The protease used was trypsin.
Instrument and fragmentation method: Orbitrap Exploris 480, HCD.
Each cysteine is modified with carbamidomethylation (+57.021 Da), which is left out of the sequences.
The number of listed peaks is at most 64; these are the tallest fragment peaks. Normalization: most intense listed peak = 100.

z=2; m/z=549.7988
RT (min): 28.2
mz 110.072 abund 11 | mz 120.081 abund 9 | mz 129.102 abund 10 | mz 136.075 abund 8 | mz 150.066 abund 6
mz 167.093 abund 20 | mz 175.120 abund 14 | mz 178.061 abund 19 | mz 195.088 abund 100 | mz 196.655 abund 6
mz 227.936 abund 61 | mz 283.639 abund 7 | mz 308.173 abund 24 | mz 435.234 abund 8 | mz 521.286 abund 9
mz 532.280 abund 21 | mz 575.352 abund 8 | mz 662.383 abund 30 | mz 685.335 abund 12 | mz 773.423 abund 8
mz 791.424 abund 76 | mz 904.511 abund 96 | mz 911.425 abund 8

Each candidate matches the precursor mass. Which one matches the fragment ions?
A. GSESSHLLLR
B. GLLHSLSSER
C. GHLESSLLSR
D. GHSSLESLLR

Answer: C
The matched b and y ions number 2 for A, 2 for B, 8 for C and 4 for D.

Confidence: near certain
What each peak is: 175.120 = y1 | 575.352 = y5 | 662.383 = y6 | 791.424 = y7 | 904.511 = y8 | 521.286 = y9^2 | 195.088 = b2 | 308.173 = b3 | 773.423 = y7-H2O | 167.093 = a2 | 110.072 = Imm-H